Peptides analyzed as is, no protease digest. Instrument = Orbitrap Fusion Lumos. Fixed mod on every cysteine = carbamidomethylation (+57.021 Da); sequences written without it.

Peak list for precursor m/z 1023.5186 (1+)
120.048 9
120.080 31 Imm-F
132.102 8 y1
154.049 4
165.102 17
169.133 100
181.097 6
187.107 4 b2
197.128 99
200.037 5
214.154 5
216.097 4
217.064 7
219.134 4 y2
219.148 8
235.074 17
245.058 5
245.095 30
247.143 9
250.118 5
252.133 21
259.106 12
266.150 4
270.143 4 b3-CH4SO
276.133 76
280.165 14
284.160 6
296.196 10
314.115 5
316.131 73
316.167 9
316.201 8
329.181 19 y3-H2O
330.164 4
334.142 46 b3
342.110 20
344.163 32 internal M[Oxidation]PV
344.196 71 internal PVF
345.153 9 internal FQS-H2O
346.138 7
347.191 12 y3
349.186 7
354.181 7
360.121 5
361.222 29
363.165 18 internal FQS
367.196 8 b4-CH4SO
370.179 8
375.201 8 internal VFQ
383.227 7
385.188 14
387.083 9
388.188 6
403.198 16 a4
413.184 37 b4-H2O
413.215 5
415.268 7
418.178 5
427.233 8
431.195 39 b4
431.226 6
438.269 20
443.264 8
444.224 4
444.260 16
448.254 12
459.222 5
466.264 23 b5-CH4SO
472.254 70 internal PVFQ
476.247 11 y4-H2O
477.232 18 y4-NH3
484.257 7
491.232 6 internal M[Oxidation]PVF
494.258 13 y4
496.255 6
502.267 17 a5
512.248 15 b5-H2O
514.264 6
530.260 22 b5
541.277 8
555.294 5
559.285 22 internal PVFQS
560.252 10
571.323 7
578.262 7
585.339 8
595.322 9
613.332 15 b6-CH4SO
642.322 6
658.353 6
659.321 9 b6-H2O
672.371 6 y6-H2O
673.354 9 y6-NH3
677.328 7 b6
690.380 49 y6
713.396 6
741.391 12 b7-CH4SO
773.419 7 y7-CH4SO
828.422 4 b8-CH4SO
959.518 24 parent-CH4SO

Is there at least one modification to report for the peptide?
Yes, it is modified: oxidation on M3.

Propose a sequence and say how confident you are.
VSM[Oxidation]PVFQSL
Estimated confidence: 99%

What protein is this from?
ER degradation-enhancing alpha-mannosidase-like protein 2 (EDEM2, Q9BV94, Homo sapiens), residues 307 to 315.

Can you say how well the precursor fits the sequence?
Error +0.6 ppm vs. calculated m/z 1023.5179.